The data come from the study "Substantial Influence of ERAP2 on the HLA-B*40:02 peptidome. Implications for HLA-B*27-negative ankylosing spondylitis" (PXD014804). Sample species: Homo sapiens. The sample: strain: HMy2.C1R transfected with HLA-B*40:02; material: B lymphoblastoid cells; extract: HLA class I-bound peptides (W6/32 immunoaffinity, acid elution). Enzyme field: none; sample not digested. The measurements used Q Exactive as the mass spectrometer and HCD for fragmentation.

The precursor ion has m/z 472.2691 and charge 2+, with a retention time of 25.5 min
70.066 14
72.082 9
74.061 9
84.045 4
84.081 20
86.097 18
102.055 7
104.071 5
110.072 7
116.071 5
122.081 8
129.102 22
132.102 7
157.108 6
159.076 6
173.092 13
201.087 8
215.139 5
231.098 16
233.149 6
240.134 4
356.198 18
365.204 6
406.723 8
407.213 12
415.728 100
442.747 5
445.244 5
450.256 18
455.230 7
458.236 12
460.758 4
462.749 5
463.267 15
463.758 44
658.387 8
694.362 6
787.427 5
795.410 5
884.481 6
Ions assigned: 463.76 precursor-NH3++ | 356.20 b6++ | 86.10 imm L/I | 463.27 precursor-H2O++ | 70.07 imm P | 458.24 b4 | 74.06 imm T | 406.72 b7++ | 658.39 y6 | 132.10 y1 | 102.06 imm E | 694.36 b6-NH3 | 233.15 y2 | 795.41 b7-NH3 | 215.14 y2-H2O | 787.43 y7 | 84.05 imm E-H2O
Possible peptides:
1) RETAPRTI (prob. 99%)
Formula: C39H70N14O13; Calculated monoisotopic mass: 942.5247 Da; Precursor error: -1.1 ppm; Share of listed intensity explained: 39%; Source protein: Ataxin-10 (ATXN10, Q9UBB4); Residues: 39-46; Organism: Homo sapiens; Observed mass: 942.524 Da; Residues whose order the peaks leave open: T3-A4, P5-R6